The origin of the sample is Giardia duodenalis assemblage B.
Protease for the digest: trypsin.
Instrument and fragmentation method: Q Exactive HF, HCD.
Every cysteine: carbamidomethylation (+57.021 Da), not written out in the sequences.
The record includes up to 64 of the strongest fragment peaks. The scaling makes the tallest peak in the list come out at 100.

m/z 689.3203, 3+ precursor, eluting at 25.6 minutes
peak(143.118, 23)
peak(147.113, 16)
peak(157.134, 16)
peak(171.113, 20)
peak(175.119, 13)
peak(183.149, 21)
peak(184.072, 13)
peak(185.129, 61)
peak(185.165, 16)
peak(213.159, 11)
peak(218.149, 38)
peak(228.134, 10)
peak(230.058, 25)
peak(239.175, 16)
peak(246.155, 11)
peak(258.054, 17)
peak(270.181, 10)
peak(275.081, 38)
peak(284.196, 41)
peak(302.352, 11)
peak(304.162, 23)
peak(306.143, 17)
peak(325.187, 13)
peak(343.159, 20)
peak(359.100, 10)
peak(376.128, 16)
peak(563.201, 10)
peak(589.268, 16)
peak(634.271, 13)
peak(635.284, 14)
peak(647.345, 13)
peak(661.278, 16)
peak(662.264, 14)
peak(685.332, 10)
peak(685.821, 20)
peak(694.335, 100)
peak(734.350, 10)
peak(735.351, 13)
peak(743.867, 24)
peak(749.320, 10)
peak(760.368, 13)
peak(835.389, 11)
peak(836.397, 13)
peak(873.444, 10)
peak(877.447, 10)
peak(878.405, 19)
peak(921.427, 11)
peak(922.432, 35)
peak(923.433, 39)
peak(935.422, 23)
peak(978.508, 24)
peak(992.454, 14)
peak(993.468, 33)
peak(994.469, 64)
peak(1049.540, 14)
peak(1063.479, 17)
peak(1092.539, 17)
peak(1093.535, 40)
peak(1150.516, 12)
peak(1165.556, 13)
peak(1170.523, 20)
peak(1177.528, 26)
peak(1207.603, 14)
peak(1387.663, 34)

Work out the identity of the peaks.
y13^2	694.335
b2	275.081
y2	218.149
y13	1387.663
y11	1177.528
y14^2	743.867
y13-NH3^2	685.821
b11-H2O	1170.523
y8	878.405
b2-NH3	258.054
internal TGF	306.143
y10	1063.479
y1	147.113
b3	376.128
b6-H2O	661.278
y11^2	589.268
b6-NH3	662.264
internal PIN	325.187
y14-NH3^2	735.351
y13-H2O^2	685.332
b3-NH3	359.100

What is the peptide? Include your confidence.
CNTGFVPINGQCAGKEDAK, probability 0.99

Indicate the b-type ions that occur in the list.
b2 and b3.